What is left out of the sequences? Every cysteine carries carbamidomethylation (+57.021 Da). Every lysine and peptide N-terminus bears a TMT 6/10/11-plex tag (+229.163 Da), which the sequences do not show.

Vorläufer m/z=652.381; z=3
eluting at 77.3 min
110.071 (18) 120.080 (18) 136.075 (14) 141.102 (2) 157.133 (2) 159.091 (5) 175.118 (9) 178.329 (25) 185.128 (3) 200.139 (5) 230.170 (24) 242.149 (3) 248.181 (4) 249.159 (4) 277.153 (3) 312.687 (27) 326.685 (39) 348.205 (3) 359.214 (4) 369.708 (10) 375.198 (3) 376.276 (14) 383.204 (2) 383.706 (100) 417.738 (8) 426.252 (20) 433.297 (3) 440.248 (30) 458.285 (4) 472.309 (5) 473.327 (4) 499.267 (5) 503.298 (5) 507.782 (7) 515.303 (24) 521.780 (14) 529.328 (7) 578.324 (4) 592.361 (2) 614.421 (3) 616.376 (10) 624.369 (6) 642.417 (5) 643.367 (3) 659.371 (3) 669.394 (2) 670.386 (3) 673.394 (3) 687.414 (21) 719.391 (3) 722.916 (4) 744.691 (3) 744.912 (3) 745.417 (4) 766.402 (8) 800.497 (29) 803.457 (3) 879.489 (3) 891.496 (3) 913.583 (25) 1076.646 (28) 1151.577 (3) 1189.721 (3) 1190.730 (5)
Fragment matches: [(175.12, "y1 +R"), (503.30, "y4 +QLS"), (616.38, "y5 +L"), (687.41, "y6 +A"), (800.50, "y7 +L"), (913.58, "y8 +I"), (1076.65, "y9 +Y"), (1189.72, "y10 +I"), (359.21, "b1 +E"), (458.29, "b2 +V"), (515.30, "b3 +G"), (326.69, "b4^2 +H"), (766.40, "b5 +N"), (383.71, "b5^2"), (879.49, "b6 +I"), (440.25, "b6^2"), (521.78, "b7^2 +Y"), (578.32, "b8^2 +I"), (670.39, "b10^2 +LA"), (669.39, "y6-H2O"), (375.20, "b5-NH3^2"), (157.13, "int LA-CO"), (185.13, "int LA"), (242.15, "int LQ"), (249.16, "int IY-CO"), (277.15, "int IY"), (110.07, "immonium H"), (136.08, "immonium Y"), (230.17, "tag ion")]
Candidate sequences:
  EVGHNIYILALQLSR	99%
Modified residues: only the fixed ones; Explained intensity: 66%; Cleavages seen: 12 of 14; Organism: Homo sapiens; Measured neutral mass: 1954.121 Da; Order not shown by the fragments: Q12-S14

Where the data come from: Organism(s): Homo sapiens. Sample conditions: material: cultured cells. The enzyme used for digestion was trypsin. MS2 spectra: HCD, acquired on Orbitrap Fusion Lumos.